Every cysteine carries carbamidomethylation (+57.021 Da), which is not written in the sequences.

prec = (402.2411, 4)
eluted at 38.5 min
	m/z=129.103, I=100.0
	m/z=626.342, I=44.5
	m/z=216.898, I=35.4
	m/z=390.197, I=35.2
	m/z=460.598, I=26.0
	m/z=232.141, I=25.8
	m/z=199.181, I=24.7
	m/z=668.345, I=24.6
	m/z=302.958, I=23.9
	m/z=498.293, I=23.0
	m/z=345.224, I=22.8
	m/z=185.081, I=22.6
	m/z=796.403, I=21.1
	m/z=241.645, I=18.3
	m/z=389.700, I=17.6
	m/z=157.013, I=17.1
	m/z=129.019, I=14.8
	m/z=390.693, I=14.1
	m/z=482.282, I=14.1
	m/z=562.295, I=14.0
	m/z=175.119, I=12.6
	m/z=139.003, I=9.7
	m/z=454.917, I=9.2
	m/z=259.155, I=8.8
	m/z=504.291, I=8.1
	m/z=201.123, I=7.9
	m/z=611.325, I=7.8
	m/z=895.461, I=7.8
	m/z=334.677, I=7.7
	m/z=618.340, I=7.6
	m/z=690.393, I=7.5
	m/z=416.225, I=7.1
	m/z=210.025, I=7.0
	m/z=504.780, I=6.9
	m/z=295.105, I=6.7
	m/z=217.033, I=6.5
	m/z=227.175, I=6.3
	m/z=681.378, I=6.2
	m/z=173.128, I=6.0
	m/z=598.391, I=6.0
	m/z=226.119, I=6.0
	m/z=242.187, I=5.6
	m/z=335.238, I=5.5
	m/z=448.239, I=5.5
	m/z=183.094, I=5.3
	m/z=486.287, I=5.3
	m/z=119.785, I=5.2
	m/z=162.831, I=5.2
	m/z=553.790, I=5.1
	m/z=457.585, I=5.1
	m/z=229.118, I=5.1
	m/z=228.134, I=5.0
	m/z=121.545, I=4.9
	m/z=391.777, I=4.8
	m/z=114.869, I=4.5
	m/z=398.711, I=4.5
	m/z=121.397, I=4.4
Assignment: ILKKDLVQGEHLGR (prob. 0.99)
Mods: none
Formula: C71H124N22O20
Calculated mass: 1604.9362 Da
Bonds covered: 13 of 13
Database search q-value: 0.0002
Protein's organism: Homo sapiens
Order not shown by the fragments: none
Assigned peaks: 175.119 y1 | 199.181 a2 | 201.123 int(DL-CO) | 227.175 b2 | 228.134 int(VQ) | 229.118 int(DL) | 232.141 y2 | 241.645 y4++ | 242.187 b4++ | 334.677 y6++ | 345.224 y3 | 389.700 y7-H2O++ | 390.197 y7-NH3++ | 398.711 y7++ | 448.239 y8++ | 460.598 y12+++ | 482.282 y4 | 498.293 y13+++ | 504.780 y9++ | 562.295 y10++ | 598.391 b5 | 611.325 y5 | 626.342 y11++ | 668.345 y6 | 681.378 y12-H2O++ | 690.393 y12++ | 796.403 y7

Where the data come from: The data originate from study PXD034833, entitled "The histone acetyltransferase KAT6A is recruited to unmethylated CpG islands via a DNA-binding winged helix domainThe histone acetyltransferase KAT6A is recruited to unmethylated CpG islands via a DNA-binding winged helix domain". Sample source (organism): Homo sapiens. Sample conditions: strain: HEK293; material: cells; extract: FLAG immunoprecipitation. Cleaved with trypsin. Mass spectrometer: Q Exactive HF. Fragmentation method: HCD.